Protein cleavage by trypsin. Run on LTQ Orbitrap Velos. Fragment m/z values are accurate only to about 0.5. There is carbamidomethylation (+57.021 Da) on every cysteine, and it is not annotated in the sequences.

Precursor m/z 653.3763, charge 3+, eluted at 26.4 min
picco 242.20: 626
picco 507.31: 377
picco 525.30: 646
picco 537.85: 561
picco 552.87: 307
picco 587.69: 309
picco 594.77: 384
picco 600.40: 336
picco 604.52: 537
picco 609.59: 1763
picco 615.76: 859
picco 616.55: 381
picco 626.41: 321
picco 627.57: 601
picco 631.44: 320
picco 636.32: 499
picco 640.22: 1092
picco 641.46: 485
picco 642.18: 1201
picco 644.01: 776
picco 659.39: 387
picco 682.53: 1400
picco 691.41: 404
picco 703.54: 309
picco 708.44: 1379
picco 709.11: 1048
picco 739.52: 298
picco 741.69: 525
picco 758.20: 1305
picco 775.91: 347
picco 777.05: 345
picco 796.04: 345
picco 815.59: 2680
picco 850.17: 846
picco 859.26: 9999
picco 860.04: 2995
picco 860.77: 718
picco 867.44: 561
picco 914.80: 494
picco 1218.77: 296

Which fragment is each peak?
y5 at 600.40; y11(2+) at 609.59; y17(3+) at 615.76; b6 at 642.18; y13(2+) at 708.44; y14(2+) at 758.20; y15(2+) at 815.59; b16(2+) or y16-H2O(2+) at 850.17; y16(2+) at 859.26

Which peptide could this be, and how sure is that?
LQSDVVVPAPQSHQVLIK
Confidence in the match: 99%

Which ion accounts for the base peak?
The identity of the m/z 859.26 peak is y16(2+): the last 16 residues (SDVVVPAPQSHQVLIK), charge 2+.